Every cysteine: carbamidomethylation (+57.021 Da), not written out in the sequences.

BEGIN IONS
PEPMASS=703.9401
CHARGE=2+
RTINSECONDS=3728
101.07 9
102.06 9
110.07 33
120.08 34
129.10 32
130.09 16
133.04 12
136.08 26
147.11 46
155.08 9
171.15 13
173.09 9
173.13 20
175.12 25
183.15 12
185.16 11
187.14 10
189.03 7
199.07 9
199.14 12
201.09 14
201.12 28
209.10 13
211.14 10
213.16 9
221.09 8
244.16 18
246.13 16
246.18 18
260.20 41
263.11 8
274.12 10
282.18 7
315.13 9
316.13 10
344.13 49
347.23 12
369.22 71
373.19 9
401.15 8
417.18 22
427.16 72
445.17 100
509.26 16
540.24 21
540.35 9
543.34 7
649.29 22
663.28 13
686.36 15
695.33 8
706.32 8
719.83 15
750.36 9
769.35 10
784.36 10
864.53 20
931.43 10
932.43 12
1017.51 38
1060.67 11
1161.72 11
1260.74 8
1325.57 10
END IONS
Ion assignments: 147.11 (y1 +K); 246.18 (y2 +V); 347.23 (y3 +T); 543.34 (y5 +PV); 540.35 (y10++); 199.14 (b2 +VV); 864.53 (b8); 129.10 (y1-H2O); 130.09 (y1-NH3); 171.15 (a2); 102.06 (imm. E)
Best candidate: VVEIRPGLPVTVK 90%
Molecular formula: C65H115N17O17 | Calculated mass: 1405.8657 Da | Error: -0.0 ppm | Backbone bonds with an ion: 6 of 12 | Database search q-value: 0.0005 | Protein match: Peroxisomal sarcosine oxidase (Pipox, Q9D826) | Position in protein: 175-187 | Taxon: Mus musculus | Precursor neutral mass: 1405.866 Da

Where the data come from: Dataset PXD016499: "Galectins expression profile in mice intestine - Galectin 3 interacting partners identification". Sample source (organism): Mus musculus. The sample: strain: C57BL/6; material: jejunum enterocytes. Digestion was done with trypsin. For these spectra the fragmentation method was HCD.